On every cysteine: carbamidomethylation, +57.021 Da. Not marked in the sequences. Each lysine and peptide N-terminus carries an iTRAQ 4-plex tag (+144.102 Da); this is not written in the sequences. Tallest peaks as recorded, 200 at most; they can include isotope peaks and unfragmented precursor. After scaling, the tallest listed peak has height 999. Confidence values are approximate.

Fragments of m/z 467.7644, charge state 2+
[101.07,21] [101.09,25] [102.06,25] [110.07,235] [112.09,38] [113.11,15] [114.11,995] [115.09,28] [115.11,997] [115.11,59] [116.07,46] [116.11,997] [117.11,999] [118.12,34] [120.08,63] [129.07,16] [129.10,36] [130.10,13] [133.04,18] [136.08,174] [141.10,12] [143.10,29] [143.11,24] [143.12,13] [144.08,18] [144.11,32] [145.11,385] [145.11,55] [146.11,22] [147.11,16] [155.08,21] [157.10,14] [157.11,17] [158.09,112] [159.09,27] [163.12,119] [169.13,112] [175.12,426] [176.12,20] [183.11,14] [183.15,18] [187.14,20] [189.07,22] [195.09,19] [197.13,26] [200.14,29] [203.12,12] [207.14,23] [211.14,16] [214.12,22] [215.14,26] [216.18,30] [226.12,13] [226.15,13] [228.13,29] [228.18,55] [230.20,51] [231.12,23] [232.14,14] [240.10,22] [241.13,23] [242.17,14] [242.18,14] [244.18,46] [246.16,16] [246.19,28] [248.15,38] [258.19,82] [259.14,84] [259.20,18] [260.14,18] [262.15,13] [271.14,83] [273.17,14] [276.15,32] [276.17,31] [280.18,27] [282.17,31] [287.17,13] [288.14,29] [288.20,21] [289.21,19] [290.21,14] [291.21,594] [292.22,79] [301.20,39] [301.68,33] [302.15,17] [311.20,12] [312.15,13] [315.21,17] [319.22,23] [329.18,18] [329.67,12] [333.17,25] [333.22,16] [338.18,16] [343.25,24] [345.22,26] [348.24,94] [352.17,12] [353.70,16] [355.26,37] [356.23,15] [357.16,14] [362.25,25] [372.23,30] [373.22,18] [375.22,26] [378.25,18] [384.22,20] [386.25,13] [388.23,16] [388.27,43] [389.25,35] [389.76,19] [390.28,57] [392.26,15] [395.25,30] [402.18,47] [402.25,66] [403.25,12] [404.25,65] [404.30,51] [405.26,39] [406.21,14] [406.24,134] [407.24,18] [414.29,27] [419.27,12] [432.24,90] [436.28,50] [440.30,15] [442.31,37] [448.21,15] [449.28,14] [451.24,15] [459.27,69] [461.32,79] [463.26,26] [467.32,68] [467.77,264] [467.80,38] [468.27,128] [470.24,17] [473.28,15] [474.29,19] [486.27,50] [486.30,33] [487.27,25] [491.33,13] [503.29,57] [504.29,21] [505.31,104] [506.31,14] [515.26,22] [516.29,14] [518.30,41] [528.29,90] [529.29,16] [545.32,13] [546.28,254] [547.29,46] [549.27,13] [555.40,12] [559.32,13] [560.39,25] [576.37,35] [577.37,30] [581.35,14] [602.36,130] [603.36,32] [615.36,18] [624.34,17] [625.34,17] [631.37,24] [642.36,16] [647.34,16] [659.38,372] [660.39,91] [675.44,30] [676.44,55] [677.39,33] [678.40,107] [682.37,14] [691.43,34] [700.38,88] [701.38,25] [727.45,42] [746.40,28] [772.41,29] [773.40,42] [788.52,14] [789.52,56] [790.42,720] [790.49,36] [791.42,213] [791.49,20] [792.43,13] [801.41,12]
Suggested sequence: MGVNLTR
Certainty: 0.99
Other possibilities: -
Molecular formula: C36[13C]3H71N12[15N]O11S
Cleavages seen: 6 of 6
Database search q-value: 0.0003
Source protein: Pyrroline-5-carboxylate reductase 2 (Pycr2, Q922Q4)
Residues the ladder does not order: none
Annotation:
  117.11 reporter
  115.11 reporter
  116.11 reporter
  114.11 reporter
  175.12 y1+
  145.11 cleaved tag
  659.38 y6+
  467.77 p++
  546.28 b4+
  602.36 y5+
  468.27 p++ isotope
  158.09 y1-NH3+
  660.39 y6+ isotope
  432.24 b3+
  259.14 y2-NH3+
  271.14 int GVN
  404.25 a3+
  115.11 reporter
  503.29 y4+
  486.27 y4-NH3+
  547.29 b4+ isotope
  112.09 imm. R-NH3
  248.15 a1+
  389.25 y3+
  118.12 reporter isotope
  301.68 y5++
  603.36 y5+ isotope
  276.15 b1+
  276.17 y2+
  372.23 y3-NH3+
  487.27 y4-NH3+ isotope
  333.17 b2+
  146.11 cleaved tag isotope
  504.29 y4+ isotope
  384.22 int GVNL
  176.12 y1+ isotope
  260.14 y2-NH3+ isotope
  329.18 int NLT
  157.11 y1-H2O+
  642.36 y6-NH3+

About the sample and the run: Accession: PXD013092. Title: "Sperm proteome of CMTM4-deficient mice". The sample under study is from Mus musculus. For digestion, trypsin was used. Data were collected on Q Exactive.